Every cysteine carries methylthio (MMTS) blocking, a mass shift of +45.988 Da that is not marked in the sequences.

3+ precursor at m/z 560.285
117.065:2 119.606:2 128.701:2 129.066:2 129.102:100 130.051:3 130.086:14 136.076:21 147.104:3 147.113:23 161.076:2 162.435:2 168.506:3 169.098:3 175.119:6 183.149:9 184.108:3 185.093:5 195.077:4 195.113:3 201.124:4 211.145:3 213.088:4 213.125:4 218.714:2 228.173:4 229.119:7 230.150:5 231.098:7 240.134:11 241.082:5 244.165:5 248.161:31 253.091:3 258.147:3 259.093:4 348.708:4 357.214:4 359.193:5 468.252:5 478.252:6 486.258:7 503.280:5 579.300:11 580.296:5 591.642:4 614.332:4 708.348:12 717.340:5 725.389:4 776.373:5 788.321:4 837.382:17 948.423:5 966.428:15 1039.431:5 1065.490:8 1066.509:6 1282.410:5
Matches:
1. KVEEKVEEETTETK, 0.99
Modified residues: none
Chemical formula: C70H119N17O30
Theoretical neutral mass: 1677.8309 Da
Intensity explained: 60%
Protein match: LOW QUALITY PROTEIN: twitchin-like (LOC103512392, A0A3Q0IZK0)
Location: 422-435
Organism: Diaphorina citri
Stretches of unproven order: K1-V2, T11-E12
Explained peaks: {"y1-H2O": 129.102, "y2": 248.161, "y1": 147.113, "y7": 837.382, "y8": 966.428, "y1-NH3": 130.086, "y6": 708.348, "y5": 579.300, "y9": 1065.490, "b4": 486.258, "y4": 478.252, "b4-H2O": 468.252, "y2-H2O": 230.150, "y8-H2O": 948.423, "y12-H2O(2+)": 717.340, "y3-H2O": 359.193, "b3": 357.214, "b2": 228.173, "b2-NH3": 211.145}

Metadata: Derived from Diaphorina citri. Whole psyllids cryoground, TCA/acetone precipitation, urea/TEAB resuspension, DTT reduction, MMTS alkylation, trypsin digestion, MCX SPE cleanup; LC-MS/MS on a Q Exactive. The proteins had been digested by trypsin. The instrument was Q Exactive.